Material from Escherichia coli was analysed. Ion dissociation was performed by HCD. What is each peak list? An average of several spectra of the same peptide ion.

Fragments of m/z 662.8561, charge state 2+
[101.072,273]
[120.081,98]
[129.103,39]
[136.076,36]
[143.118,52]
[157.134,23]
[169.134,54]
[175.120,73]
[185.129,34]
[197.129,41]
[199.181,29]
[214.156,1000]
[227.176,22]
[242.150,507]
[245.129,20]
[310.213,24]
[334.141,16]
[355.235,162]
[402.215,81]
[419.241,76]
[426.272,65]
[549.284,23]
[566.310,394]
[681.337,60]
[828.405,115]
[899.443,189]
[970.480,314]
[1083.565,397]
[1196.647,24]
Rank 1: (cam)-ALLAAFDFPFR
Estimated confidence: secure, 99%
PTMs: carbamidomethylation on the N-terminus | Chemical formula: C65H93N15O15 | Share of listed intensity explained: 94% | Cleavages seen: 9 of 10 | Taxon: Escherichia coli
Assignments: 214.16 a2, 242.15 b2, 1083.57 y9, 566.31 y4, 970.48 y8, 101.07 a1, 899.44 y7, 355.24 b3, 828.41 y6, 120.08 imm F, 402.22 y3-17, 419.24 y3, 175.12 y1, 426.27 b4, 681.34 y5, 185.13 int(LA), 199.18 int(LL-28), 1196.65 y10, 157.13 int(LA-28), 549.28 y4-17, 227.18 int(LL), 245.13 int(FP), 334.14 int(AFD)